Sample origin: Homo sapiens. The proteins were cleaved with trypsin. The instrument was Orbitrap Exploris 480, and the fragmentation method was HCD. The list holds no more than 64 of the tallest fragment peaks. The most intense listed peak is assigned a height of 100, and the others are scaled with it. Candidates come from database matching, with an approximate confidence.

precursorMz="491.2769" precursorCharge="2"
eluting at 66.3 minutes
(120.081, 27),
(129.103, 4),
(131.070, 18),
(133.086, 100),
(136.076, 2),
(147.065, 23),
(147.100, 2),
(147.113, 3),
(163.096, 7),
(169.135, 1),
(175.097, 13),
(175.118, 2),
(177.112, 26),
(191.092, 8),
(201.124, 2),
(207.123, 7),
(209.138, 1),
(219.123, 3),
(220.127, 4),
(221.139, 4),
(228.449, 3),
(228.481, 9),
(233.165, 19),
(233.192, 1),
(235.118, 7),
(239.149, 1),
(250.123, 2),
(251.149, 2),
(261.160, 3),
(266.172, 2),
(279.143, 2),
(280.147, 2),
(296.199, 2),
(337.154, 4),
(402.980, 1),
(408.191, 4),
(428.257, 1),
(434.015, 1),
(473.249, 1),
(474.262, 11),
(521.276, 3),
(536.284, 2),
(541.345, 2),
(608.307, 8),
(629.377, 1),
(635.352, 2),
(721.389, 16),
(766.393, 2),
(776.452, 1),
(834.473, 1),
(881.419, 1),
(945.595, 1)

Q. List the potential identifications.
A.
1. FILSLASCK | 0.99

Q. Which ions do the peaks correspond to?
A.
120.08 → F immonium
129.10 → y1-H2O
147.11 → y1
233.17 → a2
250.12 → y2
261.16 → b2
337.15 → y3
408.19 → y4
521.28 → y5
608.31 → y6
721.39 → y7
834.47 → y8

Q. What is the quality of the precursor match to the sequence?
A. The error is +2.8 ppm relative to the theoretical m/z of 491.2755.

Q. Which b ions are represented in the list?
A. b2.

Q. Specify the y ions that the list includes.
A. y1, y2, y3, y4, y5, y6, y7 and y8.

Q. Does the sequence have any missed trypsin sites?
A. It has none.